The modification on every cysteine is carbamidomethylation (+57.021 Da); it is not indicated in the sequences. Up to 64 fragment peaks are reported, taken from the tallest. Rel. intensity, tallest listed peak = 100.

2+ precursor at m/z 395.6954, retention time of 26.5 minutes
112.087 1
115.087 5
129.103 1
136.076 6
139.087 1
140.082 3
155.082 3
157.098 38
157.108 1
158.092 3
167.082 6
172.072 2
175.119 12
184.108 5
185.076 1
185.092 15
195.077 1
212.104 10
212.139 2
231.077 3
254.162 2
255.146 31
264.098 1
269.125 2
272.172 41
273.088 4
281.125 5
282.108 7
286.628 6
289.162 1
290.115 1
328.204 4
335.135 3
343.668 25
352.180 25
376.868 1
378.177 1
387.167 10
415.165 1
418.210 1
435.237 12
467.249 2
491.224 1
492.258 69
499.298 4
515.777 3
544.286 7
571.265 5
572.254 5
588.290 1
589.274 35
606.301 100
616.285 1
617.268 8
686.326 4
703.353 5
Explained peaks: [(175.119, "y1 +R"), (272.172, "y2 +P"), (435.237, "y3 +Y"), (492.258, "y4 +G"), (606.301, "y5 +N"), (703.353, "y6 +P"), (352.180, "y6++"), (185.092, "b2 +SP"), (157.108, "y1-H2O"), (158.092, "y1-NH3"), (254.162, "y2-H2O"), (255.146, "y2-NH3"), (418.210, "y3-NH3"), (589.274, "y5-NH3"), (686.326, "y6-NH3"), (343.668, "y6-NH3++"), (167.082, "b2-H2O"), (281.125, "b3-H2O"), (282.108, "b3-NH3"), (157.098, "a2"), (172.072, "int(NG)"), (184.108, "int(PN-CO)"), (212.104, "int(PN)"), (269.125, "int(PNG)"), (335.135, "int(NGY)"), (112.087, "R-NH3 immonium"), (136.076, "Y immonium")]
Sequence: SPNGYPR
Reliability: high
Modifications: none
Theoretical neutral mass: 789.3770 Da
Precursor error: -0.9 ppm
Matched intensity: 84%
Order not shown by the fragments: none

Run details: The biological material was derived from Homo sapiens. Tandem mass spectra were obtained by HCD.